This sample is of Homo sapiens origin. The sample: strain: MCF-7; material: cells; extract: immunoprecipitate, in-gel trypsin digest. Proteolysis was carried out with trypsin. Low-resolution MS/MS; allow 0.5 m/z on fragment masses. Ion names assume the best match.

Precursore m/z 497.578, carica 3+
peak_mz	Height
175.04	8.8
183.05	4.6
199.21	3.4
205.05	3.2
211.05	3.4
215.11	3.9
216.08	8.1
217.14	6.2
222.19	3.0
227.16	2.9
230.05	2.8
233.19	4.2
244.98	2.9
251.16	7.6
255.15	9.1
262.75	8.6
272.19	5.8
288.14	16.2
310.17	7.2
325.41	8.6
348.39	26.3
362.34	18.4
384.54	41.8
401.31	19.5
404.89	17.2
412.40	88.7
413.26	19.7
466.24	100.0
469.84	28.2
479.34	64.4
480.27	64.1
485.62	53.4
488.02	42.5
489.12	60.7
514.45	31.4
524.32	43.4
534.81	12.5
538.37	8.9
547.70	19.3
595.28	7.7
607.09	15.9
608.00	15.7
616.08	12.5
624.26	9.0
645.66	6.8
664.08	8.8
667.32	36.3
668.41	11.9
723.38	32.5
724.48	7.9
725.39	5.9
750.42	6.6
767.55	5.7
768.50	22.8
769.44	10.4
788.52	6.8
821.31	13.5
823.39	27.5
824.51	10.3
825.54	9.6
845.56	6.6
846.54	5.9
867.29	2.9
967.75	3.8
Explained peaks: 524.32 y4, 262.75 y4++, 667.32 y5 +E[+14.0157], 768.50 y6 +T, 384.54 y6++, 867.29 y7 +V, 547.70 y9++ +PE, 616.08 y10++ +H, 624.26 b5, 723.38 b6 +V, 362.34 b6++, 534.81 b9++ +TE[+14.0157]T, 750.42 y6-H2O, 538.37 y9-H2O++, 233.19 a2, 664.08 b11-H2O++ or y11-NH3++, 668.41 y5 13C, 724.48 b6 13C, 769.44 y6 13C
Call: FLHPEVTE[+14.0157]TM[+15.9949]EK, probability 85%
Chemical formula: C66H103N15O22S; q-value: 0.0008; Protein match: Ubiquitin-like protein 4A (UBL4A, P11441); Location: 142-153; Species: Homo sapiens; Precursor neutral mass: 1489.712 Da